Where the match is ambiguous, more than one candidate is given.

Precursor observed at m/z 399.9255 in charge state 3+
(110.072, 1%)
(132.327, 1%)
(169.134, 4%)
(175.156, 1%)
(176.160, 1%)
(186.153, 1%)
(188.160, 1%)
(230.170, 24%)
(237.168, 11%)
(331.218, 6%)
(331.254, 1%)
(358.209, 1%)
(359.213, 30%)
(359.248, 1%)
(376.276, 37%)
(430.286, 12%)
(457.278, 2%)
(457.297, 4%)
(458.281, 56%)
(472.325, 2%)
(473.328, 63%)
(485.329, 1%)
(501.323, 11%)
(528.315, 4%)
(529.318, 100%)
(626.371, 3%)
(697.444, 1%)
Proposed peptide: (+229.16)-EVAPVPK(+229.16)
Confidence in the match: very high
Chemical formula: C50[13C]8H98N10[15N]2O14
Monoisotopic mass: 1196.7535 Da
Precursor mass error: +1.0 ppm
Protein: Nicotinate-nucleotide pyrophosphorylase [carboxylating] (QPRT, Q15274)
Residues: 289-295
Organism: Homo sapiens
Measured neutral mass: 1196.755 Da
Stretches of unproven order: none
Matched peaks: 529.32 (b3), 473.33 (y2), 458.28 (b2), 376.28 (y1), 359.21 (b1), 230.17 (cleaved tag), 430.29 (a2), 501.32 (a3), 237.17 (y2++), 331.22 (a1), 626.37 (b4), 359.25 (y1-NH3)

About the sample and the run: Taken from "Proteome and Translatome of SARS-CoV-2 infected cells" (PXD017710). organism=Homo sapiens. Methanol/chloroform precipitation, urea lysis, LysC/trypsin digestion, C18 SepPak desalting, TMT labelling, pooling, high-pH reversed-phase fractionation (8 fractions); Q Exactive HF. Recorded for this sample: run type: fraction series; material: cells; fraction: 4. The digesting enzyme was trypsin. Tandem mass spectra were obtained on Q Exactive HF by means of HCD fragmentation.